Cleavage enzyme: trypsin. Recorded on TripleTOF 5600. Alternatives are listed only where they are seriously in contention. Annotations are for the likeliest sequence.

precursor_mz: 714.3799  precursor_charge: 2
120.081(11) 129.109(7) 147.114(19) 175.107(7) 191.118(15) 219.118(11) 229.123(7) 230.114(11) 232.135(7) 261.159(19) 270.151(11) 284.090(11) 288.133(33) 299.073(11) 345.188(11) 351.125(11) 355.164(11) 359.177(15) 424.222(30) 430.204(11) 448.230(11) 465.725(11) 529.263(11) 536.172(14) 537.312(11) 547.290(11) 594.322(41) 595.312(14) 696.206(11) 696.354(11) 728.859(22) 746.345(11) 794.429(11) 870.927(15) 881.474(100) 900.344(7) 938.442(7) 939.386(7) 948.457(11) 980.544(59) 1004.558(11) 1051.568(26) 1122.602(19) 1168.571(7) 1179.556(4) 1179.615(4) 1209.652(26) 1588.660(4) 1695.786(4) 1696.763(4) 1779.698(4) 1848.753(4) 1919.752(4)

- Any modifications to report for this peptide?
  No modification to report.

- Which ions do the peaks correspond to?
  147.114 -> y1, 261.159 -> y2, 424.222 -> y3, 537.312 -> y4, 594.322 -> y5, 794.429 -> y7, 881.474 -> y8, 980.544 -> y9, 1051.568 -> y10, 1122.602 -> y11, 1209.652 -> y12, 547.290 -> b6, 1004.558 -> b11, 288.133 -> b3-H2O, 359.177 -> b4-H2O, 430.204 -> b5-H2O, 191.118 -> a2, 230.114 -> int SAA, 120.081 -> F immonium

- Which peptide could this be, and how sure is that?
  1. AFSAAVSSLGIYNK, probability 0.99

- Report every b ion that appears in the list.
  b6 and b11.

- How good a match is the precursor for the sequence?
  Compared with the calculated m/z (714.3801), the error amounts to -0.3 ppm.

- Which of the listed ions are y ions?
  y1, y2, y3, y4, y5, y7, y8, y9, y10, y11 and y12.